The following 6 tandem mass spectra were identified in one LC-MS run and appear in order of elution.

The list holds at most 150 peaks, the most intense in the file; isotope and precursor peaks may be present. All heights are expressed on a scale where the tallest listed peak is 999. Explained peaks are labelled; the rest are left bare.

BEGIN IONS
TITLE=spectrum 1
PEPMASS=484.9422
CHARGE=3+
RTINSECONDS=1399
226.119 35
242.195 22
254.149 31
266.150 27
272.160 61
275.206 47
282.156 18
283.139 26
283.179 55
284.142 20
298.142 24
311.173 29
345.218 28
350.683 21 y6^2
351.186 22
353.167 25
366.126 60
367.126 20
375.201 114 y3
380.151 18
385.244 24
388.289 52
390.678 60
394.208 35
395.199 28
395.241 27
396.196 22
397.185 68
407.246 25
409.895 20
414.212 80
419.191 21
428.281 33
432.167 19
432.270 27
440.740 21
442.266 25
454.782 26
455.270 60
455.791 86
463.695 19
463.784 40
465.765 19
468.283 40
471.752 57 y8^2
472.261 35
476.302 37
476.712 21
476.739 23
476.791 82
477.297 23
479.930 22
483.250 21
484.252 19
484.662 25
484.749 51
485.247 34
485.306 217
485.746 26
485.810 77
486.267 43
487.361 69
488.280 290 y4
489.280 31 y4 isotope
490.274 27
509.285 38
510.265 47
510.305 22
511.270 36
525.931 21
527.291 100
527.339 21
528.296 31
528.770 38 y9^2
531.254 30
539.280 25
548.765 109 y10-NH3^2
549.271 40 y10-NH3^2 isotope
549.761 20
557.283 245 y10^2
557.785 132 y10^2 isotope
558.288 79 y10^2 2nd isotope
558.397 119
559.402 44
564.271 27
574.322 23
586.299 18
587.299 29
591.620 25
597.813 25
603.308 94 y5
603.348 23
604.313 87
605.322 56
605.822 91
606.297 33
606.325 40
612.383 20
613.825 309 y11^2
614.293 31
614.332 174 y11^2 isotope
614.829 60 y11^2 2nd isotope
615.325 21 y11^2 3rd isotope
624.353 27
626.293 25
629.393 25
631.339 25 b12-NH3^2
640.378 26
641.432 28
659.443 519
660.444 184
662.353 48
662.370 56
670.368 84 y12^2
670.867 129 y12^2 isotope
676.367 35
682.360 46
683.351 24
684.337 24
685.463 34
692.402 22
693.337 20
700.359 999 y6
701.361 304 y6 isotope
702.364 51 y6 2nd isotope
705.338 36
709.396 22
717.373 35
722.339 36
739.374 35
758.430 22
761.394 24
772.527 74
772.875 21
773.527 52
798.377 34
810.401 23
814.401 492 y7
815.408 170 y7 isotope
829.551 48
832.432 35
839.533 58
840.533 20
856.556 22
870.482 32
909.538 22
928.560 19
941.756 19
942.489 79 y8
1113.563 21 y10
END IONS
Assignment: LLIGNKNPDLAER, 99%
Share of listed intensity explained: 44%; Bonds covered: 10 of 12; Measured neutral mass: 1451.805 Da

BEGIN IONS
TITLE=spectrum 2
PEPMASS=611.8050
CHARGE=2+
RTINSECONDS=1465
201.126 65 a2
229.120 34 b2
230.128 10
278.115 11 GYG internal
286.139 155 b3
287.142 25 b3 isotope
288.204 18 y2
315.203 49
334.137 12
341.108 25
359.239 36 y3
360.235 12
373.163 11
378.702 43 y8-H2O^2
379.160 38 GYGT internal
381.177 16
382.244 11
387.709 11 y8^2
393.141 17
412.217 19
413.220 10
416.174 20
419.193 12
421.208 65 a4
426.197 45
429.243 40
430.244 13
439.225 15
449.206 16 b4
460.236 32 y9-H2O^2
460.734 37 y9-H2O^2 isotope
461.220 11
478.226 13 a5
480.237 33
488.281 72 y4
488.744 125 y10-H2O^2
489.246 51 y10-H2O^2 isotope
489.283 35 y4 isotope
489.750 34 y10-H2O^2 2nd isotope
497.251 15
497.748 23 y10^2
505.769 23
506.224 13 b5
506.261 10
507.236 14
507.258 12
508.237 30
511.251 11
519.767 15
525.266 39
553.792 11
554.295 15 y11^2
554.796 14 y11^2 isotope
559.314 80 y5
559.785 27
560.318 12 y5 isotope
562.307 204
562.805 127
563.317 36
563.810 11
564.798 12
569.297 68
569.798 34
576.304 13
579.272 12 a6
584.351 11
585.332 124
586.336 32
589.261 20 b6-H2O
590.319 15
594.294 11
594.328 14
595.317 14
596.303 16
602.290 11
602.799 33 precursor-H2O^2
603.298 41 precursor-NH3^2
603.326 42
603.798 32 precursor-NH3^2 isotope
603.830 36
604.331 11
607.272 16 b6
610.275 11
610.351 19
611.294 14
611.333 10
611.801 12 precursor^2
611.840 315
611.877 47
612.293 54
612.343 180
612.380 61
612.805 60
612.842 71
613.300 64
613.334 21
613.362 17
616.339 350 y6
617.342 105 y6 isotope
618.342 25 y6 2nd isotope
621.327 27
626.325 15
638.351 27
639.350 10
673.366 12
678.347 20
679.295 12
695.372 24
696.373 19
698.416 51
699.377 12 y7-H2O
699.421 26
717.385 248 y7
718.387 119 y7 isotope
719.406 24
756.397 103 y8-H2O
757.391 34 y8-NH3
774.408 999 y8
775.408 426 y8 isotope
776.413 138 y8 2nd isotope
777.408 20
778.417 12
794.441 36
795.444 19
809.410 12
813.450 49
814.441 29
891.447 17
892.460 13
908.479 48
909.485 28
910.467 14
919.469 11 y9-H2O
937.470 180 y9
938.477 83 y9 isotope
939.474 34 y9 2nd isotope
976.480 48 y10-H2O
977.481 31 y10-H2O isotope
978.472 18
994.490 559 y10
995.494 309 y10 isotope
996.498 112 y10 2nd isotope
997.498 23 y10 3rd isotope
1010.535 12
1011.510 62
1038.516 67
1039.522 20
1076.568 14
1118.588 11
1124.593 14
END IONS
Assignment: DIGYGTGAEAIR, 98%
Share of listed intensity explained: 62%; Bonds covered: 10 of 11; Measured neutral mass: 1221.595 Da

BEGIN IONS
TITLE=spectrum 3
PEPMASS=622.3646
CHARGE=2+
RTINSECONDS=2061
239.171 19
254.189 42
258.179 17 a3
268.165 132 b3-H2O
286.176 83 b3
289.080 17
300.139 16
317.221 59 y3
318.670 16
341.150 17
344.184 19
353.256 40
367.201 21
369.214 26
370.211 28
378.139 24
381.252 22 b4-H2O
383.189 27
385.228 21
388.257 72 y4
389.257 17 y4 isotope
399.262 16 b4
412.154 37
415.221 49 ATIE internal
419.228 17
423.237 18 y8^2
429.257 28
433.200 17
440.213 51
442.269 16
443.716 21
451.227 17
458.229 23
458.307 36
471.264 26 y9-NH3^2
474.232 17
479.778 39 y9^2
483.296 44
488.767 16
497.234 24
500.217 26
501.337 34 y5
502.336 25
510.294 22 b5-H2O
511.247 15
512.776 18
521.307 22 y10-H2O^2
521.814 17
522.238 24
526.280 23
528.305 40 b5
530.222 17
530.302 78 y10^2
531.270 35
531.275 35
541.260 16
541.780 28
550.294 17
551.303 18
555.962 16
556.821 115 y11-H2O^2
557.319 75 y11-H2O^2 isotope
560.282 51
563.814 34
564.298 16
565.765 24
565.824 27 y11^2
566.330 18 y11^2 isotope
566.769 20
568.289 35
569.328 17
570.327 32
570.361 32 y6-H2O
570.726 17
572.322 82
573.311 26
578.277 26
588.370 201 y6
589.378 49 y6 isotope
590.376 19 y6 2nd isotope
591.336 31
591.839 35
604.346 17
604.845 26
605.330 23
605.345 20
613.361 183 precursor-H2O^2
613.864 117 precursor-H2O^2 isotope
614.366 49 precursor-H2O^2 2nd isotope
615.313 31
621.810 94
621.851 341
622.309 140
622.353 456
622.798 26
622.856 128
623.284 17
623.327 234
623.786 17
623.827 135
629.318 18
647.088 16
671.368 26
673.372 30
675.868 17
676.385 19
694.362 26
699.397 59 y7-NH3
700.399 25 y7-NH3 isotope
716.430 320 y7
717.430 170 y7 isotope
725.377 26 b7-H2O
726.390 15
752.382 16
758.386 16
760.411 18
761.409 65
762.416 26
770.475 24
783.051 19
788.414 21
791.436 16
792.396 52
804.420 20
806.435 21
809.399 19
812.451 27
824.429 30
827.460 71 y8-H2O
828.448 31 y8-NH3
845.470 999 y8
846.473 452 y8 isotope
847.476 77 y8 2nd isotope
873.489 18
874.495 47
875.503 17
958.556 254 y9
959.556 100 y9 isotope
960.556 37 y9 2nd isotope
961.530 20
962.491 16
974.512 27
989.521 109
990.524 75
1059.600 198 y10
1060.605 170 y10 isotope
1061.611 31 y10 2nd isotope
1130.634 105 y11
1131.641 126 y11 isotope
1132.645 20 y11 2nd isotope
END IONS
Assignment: IATIEQSLAGLK, 99%
Share of listed intensity explained: 55%; Bonds covered: 9 of 11; Measured neutral mass: 1242.715 Da

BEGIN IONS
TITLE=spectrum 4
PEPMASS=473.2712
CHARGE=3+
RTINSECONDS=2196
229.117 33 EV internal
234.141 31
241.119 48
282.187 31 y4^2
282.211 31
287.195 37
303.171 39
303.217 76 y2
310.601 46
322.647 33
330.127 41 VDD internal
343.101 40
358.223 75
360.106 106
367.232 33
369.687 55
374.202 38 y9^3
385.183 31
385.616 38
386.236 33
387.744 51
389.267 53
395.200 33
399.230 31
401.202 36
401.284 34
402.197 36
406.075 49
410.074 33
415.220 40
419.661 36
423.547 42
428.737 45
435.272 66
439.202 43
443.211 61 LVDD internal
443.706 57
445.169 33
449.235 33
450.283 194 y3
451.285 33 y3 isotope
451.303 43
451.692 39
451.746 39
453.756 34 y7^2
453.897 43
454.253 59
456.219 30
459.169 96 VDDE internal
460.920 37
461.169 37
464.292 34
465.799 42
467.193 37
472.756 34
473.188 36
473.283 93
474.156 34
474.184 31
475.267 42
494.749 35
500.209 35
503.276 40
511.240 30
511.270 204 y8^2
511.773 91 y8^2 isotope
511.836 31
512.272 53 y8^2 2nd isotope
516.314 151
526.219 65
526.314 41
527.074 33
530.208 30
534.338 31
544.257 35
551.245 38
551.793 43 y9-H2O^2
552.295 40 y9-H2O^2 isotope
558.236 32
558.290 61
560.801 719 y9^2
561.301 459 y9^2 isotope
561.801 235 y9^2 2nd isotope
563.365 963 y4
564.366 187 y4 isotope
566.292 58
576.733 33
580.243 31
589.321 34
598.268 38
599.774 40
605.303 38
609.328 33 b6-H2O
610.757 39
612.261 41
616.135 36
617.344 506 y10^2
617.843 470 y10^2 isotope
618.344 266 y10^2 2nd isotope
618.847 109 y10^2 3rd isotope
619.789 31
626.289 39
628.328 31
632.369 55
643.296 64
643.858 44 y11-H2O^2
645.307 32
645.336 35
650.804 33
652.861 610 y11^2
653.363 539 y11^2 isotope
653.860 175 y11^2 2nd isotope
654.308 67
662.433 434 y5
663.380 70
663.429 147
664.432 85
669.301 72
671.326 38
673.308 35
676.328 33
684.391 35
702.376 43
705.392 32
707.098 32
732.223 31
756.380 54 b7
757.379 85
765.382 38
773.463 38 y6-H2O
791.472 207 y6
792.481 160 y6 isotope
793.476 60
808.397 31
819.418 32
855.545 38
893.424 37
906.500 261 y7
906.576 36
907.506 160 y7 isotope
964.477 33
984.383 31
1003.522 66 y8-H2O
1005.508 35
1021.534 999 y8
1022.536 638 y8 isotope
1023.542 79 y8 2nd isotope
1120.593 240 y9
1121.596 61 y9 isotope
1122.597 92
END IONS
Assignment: IALVDDEVLFRK, 99%
Share of listed intensity explained: 67%; Bonds covered: 10 of 11; Measured neutral mass: 1416.792 Da

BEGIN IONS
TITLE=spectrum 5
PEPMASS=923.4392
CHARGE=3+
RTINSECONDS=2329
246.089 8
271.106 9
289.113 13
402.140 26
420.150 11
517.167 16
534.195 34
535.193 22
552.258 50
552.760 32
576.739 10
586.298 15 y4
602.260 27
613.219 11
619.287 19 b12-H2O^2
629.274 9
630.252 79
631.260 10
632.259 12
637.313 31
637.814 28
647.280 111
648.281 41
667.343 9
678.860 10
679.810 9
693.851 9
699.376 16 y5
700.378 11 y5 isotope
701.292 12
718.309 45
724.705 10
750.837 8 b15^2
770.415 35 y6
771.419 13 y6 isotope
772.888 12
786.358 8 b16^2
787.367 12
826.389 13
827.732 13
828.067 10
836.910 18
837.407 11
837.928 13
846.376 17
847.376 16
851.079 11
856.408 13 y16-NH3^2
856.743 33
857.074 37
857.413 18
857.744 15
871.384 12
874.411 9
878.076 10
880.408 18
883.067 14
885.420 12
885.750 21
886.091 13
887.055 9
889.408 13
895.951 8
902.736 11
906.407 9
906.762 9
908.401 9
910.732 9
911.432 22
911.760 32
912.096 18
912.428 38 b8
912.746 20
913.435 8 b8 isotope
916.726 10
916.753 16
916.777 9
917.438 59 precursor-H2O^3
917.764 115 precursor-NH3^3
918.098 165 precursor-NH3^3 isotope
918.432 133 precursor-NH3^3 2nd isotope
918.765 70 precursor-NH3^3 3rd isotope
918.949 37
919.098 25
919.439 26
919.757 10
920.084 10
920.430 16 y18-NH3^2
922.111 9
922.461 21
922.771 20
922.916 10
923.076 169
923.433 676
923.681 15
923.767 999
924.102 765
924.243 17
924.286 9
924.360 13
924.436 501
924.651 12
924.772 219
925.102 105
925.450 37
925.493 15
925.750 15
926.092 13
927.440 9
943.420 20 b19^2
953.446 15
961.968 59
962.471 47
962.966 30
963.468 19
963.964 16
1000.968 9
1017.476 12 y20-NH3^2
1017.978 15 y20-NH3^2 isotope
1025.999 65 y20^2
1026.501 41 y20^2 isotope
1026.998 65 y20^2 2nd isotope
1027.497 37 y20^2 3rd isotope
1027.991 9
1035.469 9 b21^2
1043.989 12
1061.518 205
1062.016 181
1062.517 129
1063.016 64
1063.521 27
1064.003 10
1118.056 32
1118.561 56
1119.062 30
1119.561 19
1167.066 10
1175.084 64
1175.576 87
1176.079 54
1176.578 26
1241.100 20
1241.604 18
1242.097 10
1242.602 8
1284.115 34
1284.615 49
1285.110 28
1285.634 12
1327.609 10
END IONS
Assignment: EEIFAQHGGATNTGSAEGQIALFTYR, 90%
Share of listed intensity explained: 14%; Bonds covered: 8 of 25; Measured neutral mass: 2767.296 Da

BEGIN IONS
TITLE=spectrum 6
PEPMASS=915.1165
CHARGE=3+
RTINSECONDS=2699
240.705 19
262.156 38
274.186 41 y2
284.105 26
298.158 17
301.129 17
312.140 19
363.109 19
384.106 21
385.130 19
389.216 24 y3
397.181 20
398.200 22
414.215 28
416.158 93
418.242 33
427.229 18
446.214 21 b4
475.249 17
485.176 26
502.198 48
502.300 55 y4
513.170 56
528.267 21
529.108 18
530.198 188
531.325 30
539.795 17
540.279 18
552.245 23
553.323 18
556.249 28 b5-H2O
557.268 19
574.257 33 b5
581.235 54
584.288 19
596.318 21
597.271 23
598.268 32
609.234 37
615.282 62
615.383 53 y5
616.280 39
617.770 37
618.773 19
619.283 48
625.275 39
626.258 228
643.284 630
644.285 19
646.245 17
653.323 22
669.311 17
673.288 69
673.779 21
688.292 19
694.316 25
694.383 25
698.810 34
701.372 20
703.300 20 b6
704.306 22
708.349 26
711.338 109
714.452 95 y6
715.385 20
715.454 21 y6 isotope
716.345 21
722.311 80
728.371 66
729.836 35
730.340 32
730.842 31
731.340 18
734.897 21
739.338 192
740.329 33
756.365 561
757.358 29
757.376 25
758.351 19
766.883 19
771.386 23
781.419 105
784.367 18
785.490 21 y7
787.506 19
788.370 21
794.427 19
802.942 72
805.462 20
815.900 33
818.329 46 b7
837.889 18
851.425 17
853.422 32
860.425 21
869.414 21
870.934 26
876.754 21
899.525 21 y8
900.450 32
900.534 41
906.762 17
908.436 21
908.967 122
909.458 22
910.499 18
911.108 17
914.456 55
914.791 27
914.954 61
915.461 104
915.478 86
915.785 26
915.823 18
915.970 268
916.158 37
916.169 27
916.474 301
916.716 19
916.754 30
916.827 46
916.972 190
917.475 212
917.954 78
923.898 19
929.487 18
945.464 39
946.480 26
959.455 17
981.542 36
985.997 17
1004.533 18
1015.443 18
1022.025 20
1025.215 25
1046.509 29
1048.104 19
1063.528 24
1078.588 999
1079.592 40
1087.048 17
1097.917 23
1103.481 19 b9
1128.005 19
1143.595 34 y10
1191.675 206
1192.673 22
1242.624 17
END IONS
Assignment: MNLSQEDWVNQLAADENAVILDVR, 90%
Share of listed intensity explained: 6%; Bonds covered: 13 of 23; Measured neutral mass: 2742.328 Da

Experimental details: The sample was taken from Flavobacterium sp. F52. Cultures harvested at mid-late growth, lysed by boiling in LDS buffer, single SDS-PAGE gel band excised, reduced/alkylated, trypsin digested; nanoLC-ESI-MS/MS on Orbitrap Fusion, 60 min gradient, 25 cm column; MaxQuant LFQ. Experimental condition: material: whole cells; medium: minimal A medium with glucose. The sample was digested using trypsin. Note that the instrument was Orbitrap Fusion.